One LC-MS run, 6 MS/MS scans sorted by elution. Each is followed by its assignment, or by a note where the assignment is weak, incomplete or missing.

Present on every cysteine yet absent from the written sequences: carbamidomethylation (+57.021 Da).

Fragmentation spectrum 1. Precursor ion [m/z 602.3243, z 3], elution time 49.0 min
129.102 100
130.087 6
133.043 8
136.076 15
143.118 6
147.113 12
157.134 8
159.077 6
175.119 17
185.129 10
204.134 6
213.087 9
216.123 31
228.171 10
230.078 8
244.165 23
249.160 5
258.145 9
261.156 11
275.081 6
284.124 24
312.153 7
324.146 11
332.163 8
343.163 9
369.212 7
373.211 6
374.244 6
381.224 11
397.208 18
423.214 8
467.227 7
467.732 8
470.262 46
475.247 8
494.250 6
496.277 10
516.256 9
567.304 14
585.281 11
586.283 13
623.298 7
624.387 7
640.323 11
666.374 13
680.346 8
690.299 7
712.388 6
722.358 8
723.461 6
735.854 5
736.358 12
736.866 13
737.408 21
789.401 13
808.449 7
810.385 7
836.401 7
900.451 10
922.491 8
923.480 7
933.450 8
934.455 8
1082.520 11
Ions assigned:
| m/z | ion |
|---|---|
| 147.11 | y1 |
| 244.17 | y2 |
| 381.22 | y3 |
| 567.30 | y4 |
| 666.37 | y5 |
| 737.41 | y6 |
| 369.21 | y6++ |
| 808.45 | y7 |
| 922.49 | y8 |
| 1082.52 | y9 |
| 494.25 | y13+++ |
| 789.40 | y14++ |
| 228.17 | b2 |
| 129.10 | y1-H2O |
| 130.09 | y1-NH3 |
| 284.12 | int(PDA) |
| 397.21 | int(PDAL) |
| 423.21 | int(VWH) |
| 496.28 | int(PDALV) |
| 133.04 | Imm-C(cam) |
Interpretation: VKPDALVCNAAVWHPK (prob. 0.99)
Formula: C82H129N23O21S; Mass error: +3.1 ppm; Species: Ectocarpus siliculosus

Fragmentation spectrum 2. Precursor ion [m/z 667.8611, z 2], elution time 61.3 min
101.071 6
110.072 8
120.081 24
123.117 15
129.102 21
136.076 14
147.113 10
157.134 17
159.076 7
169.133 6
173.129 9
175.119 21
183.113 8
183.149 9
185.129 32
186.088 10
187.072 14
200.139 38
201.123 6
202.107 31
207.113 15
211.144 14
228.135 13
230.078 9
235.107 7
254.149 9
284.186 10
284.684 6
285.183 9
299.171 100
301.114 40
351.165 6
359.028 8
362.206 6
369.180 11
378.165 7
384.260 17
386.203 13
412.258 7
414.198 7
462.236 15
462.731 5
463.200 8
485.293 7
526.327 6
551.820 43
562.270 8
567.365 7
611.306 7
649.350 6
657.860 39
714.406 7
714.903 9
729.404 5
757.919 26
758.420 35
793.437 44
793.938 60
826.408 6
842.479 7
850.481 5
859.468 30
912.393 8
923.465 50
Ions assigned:
| m/z | ion |
|---|---|
| 147.11 | y1 |
| 362.21 | y3 |
| 826.41 | y7 |
| 923.47 | y8 |
| 462.24 | y8++ |
| 185.13 | b2 |
| 299.17 | b3 |
| 412.26 | b4 |
| 129.10 | y1-H2O |
| 859.47 | y8-CH4SO |
| 157.13 | a2 |
| 384.26 | a4 |
| 463.20 | int(PAFM[+15.9949]) |
| 562.27 | int(PAFM[+15.9949]V) |
| 120.08 | Imm-F |
Interpretation: LANLPAFM[+15.9949]VTNK (prob. 0.99)
Formula: C60H99N15O17S; Mass error: +0.9 ppm; Species: Ectocarpus siliculosus

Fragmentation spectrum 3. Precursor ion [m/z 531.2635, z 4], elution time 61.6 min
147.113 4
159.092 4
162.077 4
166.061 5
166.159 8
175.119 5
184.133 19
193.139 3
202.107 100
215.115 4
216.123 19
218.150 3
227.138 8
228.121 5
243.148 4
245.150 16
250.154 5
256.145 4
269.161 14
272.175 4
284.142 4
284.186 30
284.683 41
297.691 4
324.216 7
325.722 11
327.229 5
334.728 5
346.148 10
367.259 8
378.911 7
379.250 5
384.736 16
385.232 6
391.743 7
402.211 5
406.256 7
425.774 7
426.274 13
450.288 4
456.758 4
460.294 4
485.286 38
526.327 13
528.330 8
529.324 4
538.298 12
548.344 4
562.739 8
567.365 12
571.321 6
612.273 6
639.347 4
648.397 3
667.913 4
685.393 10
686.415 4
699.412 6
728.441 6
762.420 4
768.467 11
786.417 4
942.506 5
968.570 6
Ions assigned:
| m/z | ion |
|---|---|
| 269.16 | y2 |
| 538.30 | y5 |
| 639.35 | y6 |
| 786.42 | y7 |
| 942.51 | y9 |
| 159.09 | Imm-W |
Interpretation: IPWHM[+15.9949]GASFHGVFTPTAHL (prob. 0.90)
Formula: C100H140N26O24S; Mass error: -0.3 ppm; Species: Ectocarpus siliculosus

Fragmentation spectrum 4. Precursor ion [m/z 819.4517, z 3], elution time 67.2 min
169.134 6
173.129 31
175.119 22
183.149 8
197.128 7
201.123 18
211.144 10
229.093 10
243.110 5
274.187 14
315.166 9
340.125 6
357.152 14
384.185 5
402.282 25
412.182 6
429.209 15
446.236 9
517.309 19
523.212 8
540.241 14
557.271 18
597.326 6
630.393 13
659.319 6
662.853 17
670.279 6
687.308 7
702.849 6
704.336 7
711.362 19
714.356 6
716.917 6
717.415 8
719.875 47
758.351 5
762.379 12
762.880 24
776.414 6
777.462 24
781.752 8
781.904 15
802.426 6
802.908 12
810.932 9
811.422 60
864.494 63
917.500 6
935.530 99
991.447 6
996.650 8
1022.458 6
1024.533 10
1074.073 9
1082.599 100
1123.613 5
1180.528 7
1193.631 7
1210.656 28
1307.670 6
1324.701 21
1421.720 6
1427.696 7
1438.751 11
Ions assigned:
| m/z | ion |
|---|---|
| 996.65 | y9 |
| 716.92 | y13++ |
| 1074.07 | y20++ |
| 1123.61 | y21++ |
| 211.14 | b2 |
| 1024.53 | b10 |
| 183.15 | a2 |
| 717.42 | y13++ M+1 |
Interpretation: IPVVSNVDAEPHSDPAVIKDILK (prob. 0.60)
Looks chimeric with: SLNNQFASFIDKVR (2+), giving y1 175.12, b2 201.12, y2 274.19, b3 315.17, y3 402.28, b4 429.21, y4 517.31, b5 557.27, y5 630.39, b6 704.34, y6 777.46, y7 864.49, y8 935.53, y9 1082.60, y10 1210.66, y11 1324.70, y12 1438.75

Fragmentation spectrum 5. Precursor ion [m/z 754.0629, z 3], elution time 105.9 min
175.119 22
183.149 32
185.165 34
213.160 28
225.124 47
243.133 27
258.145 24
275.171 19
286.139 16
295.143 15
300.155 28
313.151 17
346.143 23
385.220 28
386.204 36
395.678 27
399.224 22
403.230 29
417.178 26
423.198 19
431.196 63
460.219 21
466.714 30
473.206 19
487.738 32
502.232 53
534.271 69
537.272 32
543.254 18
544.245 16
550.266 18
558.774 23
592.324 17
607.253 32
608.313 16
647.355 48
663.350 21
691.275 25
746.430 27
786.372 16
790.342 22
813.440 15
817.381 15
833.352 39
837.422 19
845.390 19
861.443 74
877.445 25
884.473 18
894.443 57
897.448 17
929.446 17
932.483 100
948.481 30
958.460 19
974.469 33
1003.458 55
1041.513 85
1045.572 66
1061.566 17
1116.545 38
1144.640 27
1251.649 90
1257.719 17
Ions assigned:
| m/z | ion |
|---|---|
| 275.17 | y2 |
| 403.23 | y3 |
| 534.27 | y4 |
| 647.36 | y5 |
| 746.43 | y6 |
| 861.44 | y7 |
| 932.48 | y8 |
| 1045.57 | y9 |
| 1144.64 | y10 |
| 1257.72 | y11 |
| 833.35 | b8 |
| 1003.46 | b10 |
| 1116.55 | b11 |
| 258.15 | y2-NH3 |
| 385.22 | y3-H2O |
| 386.20 | y3-NH3 |
| 286.14 | int(ADV) |
| 300.16 | int(VEA) |
| 399.22 | int(VLAD) |
| 473.21 | int(PM[+15.9949]VE) |
| 544.25 | int(PM[+15.9949]VEA) |
| 691.28 | int(PM[+15.9949]VEAM[+15.9949]) |
Interpretation: AAPM[+15.9949]VEAM[+15.9949]VALVLADVLMQQK (prob. 0.99)
Formula: C98H170N24O30S3; Mass error: -0.4 ppm; Species: Ectocarpus siliculosus

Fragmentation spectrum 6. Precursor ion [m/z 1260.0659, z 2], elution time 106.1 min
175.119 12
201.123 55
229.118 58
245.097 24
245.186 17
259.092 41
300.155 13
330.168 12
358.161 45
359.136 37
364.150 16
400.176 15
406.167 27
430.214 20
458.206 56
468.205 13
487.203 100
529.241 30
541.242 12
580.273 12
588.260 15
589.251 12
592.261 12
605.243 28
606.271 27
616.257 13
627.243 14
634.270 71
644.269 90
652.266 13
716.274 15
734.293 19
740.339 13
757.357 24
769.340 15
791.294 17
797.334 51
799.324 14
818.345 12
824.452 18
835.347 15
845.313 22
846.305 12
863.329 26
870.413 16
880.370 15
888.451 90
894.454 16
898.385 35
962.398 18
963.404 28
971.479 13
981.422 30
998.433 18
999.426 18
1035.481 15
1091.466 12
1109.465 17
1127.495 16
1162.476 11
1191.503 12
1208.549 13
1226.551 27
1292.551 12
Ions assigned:
| m/z | ion |
|---|---|
| 245.19 | y2 |
| 888.45 | y8 |
| 1035.48 | y9 |
| 229.12 | b2 |
| 358.16 | b3 |
| 487.20 | b4 |
| 634.27 | b5 |
| 797.33 | b6 |
| 898.39 | b7 |
| 999.43 | b8 |
| 1127.50 | b9 |
| 1226.55 | b10 |
| 824.45 | y8-CH4SO |
| 616.26 | b5-H2O |
| 880.37 | b7-H2O |
| 981.42 | b8-H2O |
| 1109.47 | b9-H2O |
| 1208.55 | b10-H2O |
| 201.12 | a2 |
| 330.17 | a3 |
| 769.34 | a6 |
| 245.10 | int(M[+15.9949]P) |
| 259.09 | int(EE) |
| 300.16 | int(ADL) |
| 359.14 | int(PM[+15.9949]N) |
| 458.21 | int(PM[+15.9949]NV) |
| 529.24 | int(PM[+15.9949]NVA) |
| 644.27 | int(PM[+15.9949]NVAD) |
Interpretation: DIEEFYTTQVEEM[+15.9949]PM[+15.9949]NVADLI (prob. 0.99)
Formula: C109H167N23O41S2; Mass error: +1.6 ppm; Species: Ectocarpus siliculosus

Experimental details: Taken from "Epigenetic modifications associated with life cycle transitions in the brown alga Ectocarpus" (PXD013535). Derived from Ectocarpus siliculosus. Experimental condition: strain: Ec32; material: histones from isolated nuclei; extract: acid-extracted histones, SDS-PAGE gel band, protease digest. The protease here was trypsin. The mass spectrometer used was Q Exactive HF-X, with HCD as the fragmentation method.